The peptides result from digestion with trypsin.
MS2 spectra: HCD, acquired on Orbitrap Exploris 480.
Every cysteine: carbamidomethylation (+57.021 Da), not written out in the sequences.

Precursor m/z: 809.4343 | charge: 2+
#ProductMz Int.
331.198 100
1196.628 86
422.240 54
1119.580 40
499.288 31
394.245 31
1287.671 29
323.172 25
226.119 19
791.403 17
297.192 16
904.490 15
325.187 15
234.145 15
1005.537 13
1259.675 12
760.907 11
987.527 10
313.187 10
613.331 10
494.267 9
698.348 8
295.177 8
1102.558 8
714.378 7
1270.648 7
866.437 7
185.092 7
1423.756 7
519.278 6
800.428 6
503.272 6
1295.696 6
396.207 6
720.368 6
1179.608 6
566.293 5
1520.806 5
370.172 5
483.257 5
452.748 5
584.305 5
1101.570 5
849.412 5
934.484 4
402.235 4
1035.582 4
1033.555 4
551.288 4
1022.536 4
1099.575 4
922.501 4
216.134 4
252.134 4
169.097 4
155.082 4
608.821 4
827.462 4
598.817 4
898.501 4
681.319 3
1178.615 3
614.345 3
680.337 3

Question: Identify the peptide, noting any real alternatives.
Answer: PPGAVPSNALTNPAPSK
How sure: 99%

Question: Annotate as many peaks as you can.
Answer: {"155.082": "internal-PG", "169.097": "internal-PA", "185.092": "internal-PS", "216.134": "y_2-H2O", "226.119": "internal-PGA", "234.145": "y_2", "252.134": "b_3", "295.177": "a_4", "313.187": "y_3-H2O", "323.172": "b_4", "325.187": "internal-PGAV", "331.198": "y_3", "370.172": "internal-PSNA", "394.245": "a_5", "402.235": "y_4", "422.240": "b_5", "483.257": "internal-PSNAL", "499.288": "y_5", "584.305": "internal-PSNALT", "598.817": "y_12++", "613.331": "y_6", "714.378": "y_7", "720.368": "b_8", "760.907": "y_16++", "791.403": "b_9", "800.428": "precursor-H2O++", "827.462": "y_8", "898.501": "y_9", "904.490": "b_10", "987.527": "b_11-H2O", "1005.537": "b_11", "1099.575": "y_11", "1101.570": "b_12-H2O", "1102.558": "b_12-NH3", "1119.580": "b_12", "1178.615": "y_12-H2O", "1179.608": "y_12-NH3", "1196.628": "y_12", "1259.675": "a_14", "1270.648": "b_14-NH3", "1287.671": "b_14", "1295.696": "y_13", "1423.756": "y_15", "1520.806": "y_16"}

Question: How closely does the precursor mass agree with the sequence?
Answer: The expected m/z is 809.4334, making the error +1.1 ppm.

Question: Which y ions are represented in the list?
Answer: y2, y3, y4, y5, y6, y7, y8, y9, y11, y12, y13, y15 and y16.

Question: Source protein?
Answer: Mitochondrial antiviral-signaling protein (MAVS, Q7Z434), residues 332 to 348.